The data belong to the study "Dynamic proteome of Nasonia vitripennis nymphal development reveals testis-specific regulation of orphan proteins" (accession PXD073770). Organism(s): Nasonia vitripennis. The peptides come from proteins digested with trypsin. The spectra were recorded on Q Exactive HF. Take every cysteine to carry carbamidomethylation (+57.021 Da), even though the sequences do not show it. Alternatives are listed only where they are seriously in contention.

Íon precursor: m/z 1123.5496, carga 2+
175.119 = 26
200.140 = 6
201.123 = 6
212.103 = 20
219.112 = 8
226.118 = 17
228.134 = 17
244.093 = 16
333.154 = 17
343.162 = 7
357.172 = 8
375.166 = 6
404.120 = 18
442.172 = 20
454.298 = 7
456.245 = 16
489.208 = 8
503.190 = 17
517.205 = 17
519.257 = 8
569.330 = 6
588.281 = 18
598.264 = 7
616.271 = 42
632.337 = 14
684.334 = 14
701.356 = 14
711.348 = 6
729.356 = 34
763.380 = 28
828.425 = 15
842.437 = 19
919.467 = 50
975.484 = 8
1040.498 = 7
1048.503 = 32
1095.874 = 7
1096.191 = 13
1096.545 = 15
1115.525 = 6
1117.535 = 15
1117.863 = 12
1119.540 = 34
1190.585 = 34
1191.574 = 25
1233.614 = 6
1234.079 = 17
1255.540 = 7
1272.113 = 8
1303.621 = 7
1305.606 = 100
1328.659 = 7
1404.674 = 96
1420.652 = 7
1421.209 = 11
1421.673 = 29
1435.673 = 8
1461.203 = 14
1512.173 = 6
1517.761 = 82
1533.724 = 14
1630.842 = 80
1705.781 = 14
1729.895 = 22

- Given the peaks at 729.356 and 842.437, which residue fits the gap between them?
  Observed 113.081, residue mass 113.084, matched to leucine or isoleucine (L/I).

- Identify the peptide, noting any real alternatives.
  LCDGAVLLVDAAEGVMLNTER - 90%

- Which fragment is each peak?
    175.119 y1
  200.140 LN-CO internal
  228.134 LN internal
  244.093 DGA internal
  343.162 DGAV internal
  404.120 CDGA internal
  489.208 a5
  517.205 b5
  519.257 y4
  588.281 a6
  598.264 b6-H2O
  616.271 b6
  632.337 y5
  711.348 b7-H2O
  729.356 b7
  763.380 y6
  842.437 b8
  919.467 y8
  1048.503 y9
  1119.540 y10
  1190.585 y11
  1305.606 y12
  1404.674 y13
  1517.761 y14
  1630.842 y15
  1729.895 y16

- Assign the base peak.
  Ion: y12. m/z: 1305.606. Corresponds to the last 12 residues (DAAEGVMLNTER), charge 1+.

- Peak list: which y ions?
  y1, y4, y5, y6, y8, y9, y10, y11, y12, y13, y14, y15 and y16.

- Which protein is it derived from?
  Tr-type G domain-containing protein (A0A7M7Q893), residues 227 to 247.